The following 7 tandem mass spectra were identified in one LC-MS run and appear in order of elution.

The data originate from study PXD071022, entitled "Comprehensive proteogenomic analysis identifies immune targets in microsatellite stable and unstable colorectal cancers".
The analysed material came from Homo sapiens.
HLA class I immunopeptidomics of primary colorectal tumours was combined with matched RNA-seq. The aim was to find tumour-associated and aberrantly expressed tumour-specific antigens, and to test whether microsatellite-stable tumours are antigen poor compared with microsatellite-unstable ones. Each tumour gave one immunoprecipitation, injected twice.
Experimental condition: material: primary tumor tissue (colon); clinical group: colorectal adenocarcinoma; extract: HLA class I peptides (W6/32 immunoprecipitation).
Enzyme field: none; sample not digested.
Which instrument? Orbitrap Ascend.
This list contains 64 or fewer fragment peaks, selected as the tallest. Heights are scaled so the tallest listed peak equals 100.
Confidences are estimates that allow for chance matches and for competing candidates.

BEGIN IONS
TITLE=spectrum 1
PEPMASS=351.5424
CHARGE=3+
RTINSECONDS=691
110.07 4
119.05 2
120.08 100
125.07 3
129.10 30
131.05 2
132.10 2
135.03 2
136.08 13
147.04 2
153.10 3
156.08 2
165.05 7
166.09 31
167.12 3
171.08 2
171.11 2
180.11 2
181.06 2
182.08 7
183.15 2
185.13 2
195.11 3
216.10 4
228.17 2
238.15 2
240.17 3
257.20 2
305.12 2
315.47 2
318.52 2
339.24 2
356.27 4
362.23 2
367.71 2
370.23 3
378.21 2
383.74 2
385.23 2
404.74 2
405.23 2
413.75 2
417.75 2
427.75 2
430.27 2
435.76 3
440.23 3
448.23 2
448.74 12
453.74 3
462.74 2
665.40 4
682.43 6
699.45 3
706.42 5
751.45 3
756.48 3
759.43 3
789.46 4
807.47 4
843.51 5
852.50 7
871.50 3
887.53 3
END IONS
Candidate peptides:
  KKVKSQSTF, 99%
Peak assignments: y1 at 166.09, b2 at 257.20, b2++ at 129.10, b3 at 356.27, b6 at 699.45, b8 at 887.53, b2-NH3 at 240.17, b3-NH3 at 339.24, b6-NH3 at 682.43, b7-NH3++ at 385.23, b8-NH3++ at 435.76, int SQ at 216.10, int KV at 228.17, immonium F at 120.08

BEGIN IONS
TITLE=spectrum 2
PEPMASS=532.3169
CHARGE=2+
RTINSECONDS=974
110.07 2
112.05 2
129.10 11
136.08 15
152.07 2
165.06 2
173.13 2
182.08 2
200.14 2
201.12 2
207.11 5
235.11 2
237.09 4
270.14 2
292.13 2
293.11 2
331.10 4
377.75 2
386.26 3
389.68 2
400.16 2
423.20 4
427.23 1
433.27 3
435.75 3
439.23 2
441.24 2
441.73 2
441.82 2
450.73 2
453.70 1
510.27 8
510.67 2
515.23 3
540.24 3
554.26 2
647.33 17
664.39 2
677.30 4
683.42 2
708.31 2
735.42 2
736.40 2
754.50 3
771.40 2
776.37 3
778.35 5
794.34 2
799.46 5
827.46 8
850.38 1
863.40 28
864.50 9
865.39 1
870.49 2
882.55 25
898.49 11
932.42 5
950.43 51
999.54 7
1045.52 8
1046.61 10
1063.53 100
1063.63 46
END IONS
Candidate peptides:
  AKKKANLQY, 90%
Peak assignments: y1 at 182.08, y6 at 736.40, y7 at 864.50, b2 at 200.14, b7 at 754.50, b7++ at 377.75, b8 at 882.55, y2-H2O at 292.13, y2-NH3 at 293.11, b8-NH3++ at 433.27, prec at 1063.63, immonium Y at 136.08
Likely co-fragmented peptide: RKAPPNYAM(+15.99) (2+), giving y2 at 237.09, y3 at 400.16, b6 at 664.39, y6 at 708.31, b7 at 827.46, b8 at 898.49

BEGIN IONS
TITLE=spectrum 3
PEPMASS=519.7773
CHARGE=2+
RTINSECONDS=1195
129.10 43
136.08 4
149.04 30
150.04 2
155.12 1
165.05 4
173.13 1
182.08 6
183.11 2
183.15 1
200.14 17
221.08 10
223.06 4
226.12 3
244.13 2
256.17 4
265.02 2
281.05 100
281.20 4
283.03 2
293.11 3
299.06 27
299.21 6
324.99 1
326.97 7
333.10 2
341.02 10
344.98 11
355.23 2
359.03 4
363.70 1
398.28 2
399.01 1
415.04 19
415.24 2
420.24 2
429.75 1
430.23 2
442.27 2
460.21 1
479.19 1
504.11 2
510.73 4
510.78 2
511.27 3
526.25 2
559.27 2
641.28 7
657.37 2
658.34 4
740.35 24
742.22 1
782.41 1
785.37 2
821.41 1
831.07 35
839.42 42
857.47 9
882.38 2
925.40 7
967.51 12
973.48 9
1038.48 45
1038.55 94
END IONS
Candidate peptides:
  AKVVDKSEY, 99%
Peak assignments: y1 at 182.08, y4 at 526.25, y5 at 641.28, y6 at 740.35, y7 at 839.42, y8 at 967.51, b2 at 200.14, b3 at 299.21, b4 at 398.28, b8 at 857.47, y2-H2O at 293.11, y7-H2O at 821.41, b2-NH3 at 183.11, b3-H2O at 281.20, b8-H2O++ at 420.24, prec-H2O++ at 510.78, prec at 1038.55, int VDKS at 430.23, int KVVD at 442.27, int DKSE at 460.21, immonium Y at 136.08

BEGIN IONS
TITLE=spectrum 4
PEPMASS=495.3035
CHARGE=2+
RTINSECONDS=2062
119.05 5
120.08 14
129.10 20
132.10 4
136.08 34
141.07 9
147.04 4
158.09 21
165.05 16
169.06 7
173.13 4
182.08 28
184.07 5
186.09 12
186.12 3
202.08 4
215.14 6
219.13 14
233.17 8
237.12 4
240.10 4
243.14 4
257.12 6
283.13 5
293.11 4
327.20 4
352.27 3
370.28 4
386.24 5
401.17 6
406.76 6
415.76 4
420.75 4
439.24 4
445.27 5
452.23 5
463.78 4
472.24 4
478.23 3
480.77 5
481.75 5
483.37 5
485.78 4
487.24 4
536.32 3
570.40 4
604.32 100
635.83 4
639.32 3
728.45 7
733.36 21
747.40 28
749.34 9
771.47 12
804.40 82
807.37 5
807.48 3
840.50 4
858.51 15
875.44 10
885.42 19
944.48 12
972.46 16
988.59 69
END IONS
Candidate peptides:
  KKILSNSSL, 90%
Peak assignments: y1 at 132.10, y2 at 219.13, b3 at 370.28, b4 at 483.37, b5 at 570.40, b7 at 771.47, b7++ at 386.24, b8 at 858.51, b3-H2O at 352.27, b8-H2O at 840.50, b8-H2O++ at 420.75

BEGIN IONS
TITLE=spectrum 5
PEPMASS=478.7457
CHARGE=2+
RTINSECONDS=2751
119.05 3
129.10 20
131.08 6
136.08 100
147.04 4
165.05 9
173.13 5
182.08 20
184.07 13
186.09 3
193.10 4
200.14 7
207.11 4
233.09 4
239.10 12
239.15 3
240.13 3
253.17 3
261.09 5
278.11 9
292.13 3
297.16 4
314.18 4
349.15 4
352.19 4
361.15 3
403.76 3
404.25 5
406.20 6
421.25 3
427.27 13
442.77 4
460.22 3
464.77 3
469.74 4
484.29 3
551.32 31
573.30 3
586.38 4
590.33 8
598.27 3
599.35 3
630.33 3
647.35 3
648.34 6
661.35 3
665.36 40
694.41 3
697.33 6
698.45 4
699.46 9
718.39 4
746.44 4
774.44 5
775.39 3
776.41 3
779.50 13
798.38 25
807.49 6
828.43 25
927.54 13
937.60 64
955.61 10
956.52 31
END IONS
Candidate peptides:
  GAYNAKIGY, 99%
Peak assignments: y1 at 182.08, y2 at 239.10, y3 at 352.19, y5 at 551.32, y6 at 665.36, y7 at 828.43, b3 at 292.13, b7 at 718.39, y6-NH3 at 648.34, y7-NH3++ at 406.20, prec-H2O++ at 469.74, int NAK at 314.18, int AYN at 349.15, int NAKI at 427.27, immonium Y at 136.08

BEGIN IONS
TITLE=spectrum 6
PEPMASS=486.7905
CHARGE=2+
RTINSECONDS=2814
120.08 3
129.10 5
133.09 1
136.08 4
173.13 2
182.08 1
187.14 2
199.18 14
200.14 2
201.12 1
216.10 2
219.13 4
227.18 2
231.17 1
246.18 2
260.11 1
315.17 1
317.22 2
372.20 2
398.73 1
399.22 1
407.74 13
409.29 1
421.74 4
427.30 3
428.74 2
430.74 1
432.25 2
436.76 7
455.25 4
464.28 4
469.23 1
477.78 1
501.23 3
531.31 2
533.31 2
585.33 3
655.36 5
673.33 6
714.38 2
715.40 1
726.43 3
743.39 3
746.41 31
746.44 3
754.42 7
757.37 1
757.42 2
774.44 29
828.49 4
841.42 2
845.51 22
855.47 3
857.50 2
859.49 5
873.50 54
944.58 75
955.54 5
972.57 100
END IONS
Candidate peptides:
  IISQVDAKV, 90%
Peak assignments: y2 at 246.18, y3 at 317.22, y4 at 432.25, y5 at 531.31, y7 at 746.41, y8 at 859.49, b2 at 227.18, y8-NH3++ at 421.74, a2 at 199.18, prec-H2O++ at 477.78, prec at 972.57

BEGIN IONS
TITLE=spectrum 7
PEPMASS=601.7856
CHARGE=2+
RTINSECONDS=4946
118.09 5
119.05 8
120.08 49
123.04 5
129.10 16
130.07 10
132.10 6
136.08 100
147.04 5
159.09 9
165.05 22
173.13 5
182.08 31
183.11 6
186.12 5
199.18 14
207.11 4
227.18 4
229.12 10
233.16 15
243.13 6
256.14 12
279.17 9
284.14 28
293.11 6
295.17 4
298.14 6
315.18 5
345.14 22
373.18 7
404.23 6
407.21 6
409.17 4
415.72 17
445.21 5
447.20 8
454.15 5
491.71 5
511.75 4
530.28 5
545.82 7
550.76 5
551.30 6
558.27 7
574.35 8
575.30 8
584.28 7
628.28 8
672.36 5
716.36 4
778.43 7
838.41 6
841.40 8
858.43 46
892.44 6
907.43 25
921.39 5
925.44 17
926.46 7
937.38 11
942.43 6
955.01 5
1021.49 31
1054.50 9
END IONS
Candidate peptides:
  GKFAGNPWYY, 99%
Peak assignments: y1 at 182.08, y2 at 345.14, y4 at 628.28, b2 at 186.12, b4 at 404.23, b6 at 575.30, b7 at 672.36, b8 at 858.43, b9 at 1021.49, b3-H2O at 315.18, b6-NH3 at 558.27, b8-NH3 at 841.40, int PW-CO at 256.14, int PW at 284.14, int PWY at 447.20, immonium F at 120.08, immonium Y at 136.08, immonium W at 159.09